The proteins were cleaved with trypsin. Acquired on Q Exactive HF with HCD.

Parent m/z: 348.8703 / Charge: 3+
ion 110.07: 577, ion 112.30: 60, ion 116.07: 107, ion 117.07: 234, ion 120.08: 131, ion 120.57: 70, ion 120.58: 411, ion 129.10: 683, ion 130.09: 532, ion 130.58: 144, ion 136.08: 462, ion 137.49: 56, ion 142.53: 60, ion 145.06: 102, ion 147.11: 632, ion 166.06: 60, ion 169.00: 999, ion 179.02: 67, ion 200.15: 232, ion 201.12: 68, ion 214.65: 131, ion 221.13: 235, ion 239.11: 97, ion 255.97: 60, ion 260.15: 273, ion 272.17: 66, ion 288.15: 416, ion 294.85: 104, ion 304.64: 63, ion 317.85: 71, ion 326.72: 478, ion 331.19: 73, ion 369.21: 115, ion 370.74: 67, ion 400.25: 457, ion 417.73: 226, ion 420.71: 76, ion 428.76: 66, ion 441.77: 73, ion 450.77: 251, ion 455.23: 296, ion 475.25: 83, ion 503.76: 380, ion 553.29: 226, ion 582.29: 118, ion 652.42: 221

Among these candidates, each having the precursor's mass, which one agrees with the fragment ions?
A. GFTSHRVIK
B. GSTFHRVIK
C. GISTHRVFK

GSTFHRVIK (B).

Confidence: probable, 95%
Fragment matches: y1 147.11; y5 652.42; y5++ 326.72; y6++ 400.25; y7++ 450.77; b2 145.06; y1-H2O 129.10; y1-NH3 130.09; y7-H2O++ 441.77; a2 117.07; immonium H 110.07; immonium F 120.08